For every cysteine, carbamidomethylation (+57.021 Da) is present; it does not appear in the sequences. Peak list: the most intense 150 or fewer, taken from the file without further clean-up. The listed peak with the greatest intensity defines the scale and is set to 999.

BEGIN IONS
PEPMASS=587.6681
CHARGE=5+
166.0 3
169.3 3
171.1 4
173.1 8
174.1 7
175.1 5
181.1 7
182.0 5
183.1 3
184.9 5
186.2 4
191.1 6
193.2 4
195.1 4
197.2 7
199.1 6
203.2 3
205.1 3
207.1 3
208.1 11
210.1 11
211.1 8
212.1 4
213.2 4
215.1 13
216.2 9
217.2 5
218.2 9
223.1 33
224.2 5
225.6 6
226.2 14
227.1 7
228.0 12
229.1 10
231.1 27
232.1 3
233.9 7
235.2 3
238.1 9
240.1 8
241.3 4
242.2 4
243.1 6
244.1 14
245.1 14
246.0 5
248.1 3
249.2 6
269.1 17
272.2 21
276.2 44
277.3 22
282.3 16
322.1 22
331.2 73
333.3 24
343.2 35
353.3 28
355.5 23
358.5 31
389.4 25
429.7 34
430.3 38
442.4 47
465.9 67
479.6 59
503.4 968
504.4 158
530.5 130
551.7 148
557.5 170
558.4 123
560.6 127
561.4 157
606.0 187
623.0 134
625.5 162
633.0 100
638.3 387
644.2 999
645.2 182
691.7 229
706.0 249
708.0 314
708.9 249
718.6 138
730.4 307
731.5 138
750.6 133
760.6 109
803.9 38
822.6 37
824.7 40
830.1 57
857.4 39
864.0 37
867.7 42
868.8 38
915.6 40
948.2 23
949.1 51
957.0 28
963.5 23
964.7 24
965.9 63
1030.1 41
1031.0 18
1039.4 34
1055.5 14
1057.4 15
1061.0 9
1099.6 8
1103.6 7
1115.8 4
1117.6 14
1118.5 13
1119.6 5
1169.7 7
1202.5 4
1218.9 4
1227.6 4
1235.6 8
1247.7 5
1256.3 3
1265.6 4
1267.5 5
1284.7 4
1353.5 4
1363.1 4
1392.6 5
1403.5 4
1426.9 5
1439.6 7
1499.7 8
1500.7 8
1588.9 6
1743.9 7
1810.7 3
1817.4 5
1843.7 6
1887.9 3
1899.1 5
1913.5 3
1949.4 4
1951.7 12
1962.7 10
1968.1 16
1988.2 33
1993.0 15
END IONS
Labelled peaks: 331.2 is y3; 730.4 is y7; 429.7 is y8++; 503.4 is y9++; 560.6 is y10++; 625.5 is y11++; 750.6 is y13++; 867.7 is y15++; 949.1 is y16++; 633.0 is y16+++; 708.0 is y18+++; 343.2 is b6++; 718.6 is b12++; 606.0 is b15+++; 644.2 is b16+++; 442.4 is y4-NH3; 638.3 is b16-H2O+++; 1030.1 is b17-H2O++; 731.5 is y7 13C
Candidate peptides:
1. N[+0.9840]GNM[+15.9949]NHKPQYPHSYEDFKGDVQPSK (0.60)
2. NGNM[+15.9949]N[+0.9840]HKPQYPHSYEDFKGDVQPSK (0.10)
3. NGN[+0.9840]M[+15.9949]NHKPQYPHSYEDFKGDVQPSK (0.10)
4. NGNM[+15.9949]NHKPQ[+0.9840]YPHSYEDFKGDVQPSK (0.05)
Positional isomers that this scan does not fully resolve.
Neutral mass: 2933.304 Da

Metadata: Organism of origin: Arabidopsis thaliana. Digestion protease: trypsin. Acquisition was done on LTQ Orbitrap Velos. Fragment masses are of low resolution, good to about 0.5 m/z.